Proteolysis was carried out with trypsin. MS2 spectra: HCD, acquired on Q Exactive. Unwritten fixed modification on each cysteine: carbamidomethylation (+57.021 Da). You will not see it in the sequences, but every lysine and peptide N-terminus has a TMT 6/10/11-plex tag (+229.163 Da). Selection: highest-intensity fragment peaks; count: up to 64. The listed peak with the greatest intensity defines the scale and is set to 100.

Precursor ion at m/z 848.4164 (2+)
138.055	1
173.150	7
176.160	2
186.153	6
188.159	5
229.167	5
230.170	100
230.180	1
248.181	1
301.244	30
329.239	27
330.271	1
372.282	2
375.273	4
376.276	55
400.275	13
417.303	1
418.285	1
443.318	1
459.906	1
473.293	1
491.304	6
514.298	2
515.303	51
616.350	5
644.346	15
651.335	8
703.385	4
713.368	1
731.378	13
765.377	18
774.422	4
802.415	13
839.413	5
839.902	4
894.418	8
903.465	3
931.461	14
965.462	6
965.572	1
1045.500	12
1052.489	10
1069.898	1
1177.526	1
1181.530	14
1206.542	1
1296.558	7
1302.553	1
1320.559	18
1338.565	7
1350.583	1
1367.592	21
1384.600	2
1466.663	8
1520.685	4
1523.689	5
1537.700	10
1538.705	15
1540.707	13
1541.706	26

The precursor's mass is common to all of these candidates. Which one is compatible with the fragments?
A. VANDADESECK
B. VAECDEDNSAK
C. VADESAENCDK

Chosen: C (VADESAENCDK).

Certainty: 0.99
Interpreted peaks: 376.276 y1 +K; 491.304 y2 +D; 651.335 y3 +C; 765.377 y4 +N; 894.418 y5 +E; 965.462 y6 +A; 1052.489 y7 +S; 1181.530 y8 +E; 1296.558 y9 +D; 1367.592 y10 +A; 329.239 b1 +V; 400.275 b2 +A; 515.303 b3 +D; 644.346 b4 +E; 731.378 b5 +S; 802.415 b6 +A; 931.461 b7 +E; 1045.500 b8 +N; 1320.559 b10 +CD; 473.293 y2-H2O; 713.368 b5-H2O; 1302.553 b10-H2O; 301.244 a1; 372.282 a2; 616.350 a4; 703.385 a5; 774.422 a6; 903.465 a7; 839.413 precursor-H2O^2; 839.902 precursor-NH3^2; 230.170 cleaved tag